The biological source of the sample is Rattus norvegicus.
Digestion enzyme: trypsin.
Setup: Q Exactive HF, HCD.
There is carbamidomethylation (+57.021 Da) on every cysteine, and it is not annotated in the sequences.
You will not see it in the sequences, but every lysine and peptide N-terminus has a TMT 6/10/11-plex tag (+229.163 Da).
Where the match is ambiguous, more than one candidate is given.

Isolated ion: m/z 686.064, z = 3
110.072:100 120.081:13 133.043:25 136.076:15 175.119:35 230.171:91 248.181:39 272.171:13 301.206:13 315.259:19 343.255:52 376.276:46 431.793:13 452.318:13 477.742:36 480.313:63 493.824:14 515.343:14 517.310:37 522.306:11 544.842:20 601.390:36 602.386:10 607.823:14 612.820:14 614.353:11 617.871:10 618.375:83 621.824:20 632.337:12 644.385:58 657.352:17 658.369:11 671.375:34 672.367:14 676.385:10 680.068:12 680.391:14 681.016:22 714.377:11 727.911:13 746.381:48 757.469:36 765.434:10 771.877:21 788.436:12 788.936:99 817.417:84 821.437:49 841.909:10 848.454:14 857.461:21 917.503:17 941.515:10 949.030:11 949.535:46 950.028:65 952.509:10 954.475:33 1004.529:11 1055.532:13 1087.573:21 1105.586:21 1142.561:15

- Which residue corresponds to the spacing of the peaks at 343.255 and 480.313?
  Gap: 137.058 | Match: histidine (H) | Residue mass: 137.059

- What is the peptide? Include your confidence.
  LHPEDFPEKEK, 99%

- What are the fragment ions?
  y1 +K (376.28), y3(2+) +KE (431.79), y5(2+) +PE (544.84), y6(2+) +F (618.38), y9(2+) +PED (788.94), y10(2+) +H (857.46), b1 +L (343.26), b2 +H (480.31), b5 +PED (821.44), y10-H2O(2+) (848.45), a1 (315.26), a2 (452.32), p-NH3(3+) (680.39), Imm-H (110.07), Imm-F (120.08), tag ion (230.17)

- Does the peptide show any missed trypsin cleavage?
  Uncut after K9; total 1.

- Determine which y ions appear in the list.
  y1, y3, y5, y6, y9 and y10.

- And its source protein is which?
  NADH dehydrogenase [ubiquinone] 1 subunit C2 (Ndufc2, A6I691), residues 96 to 106.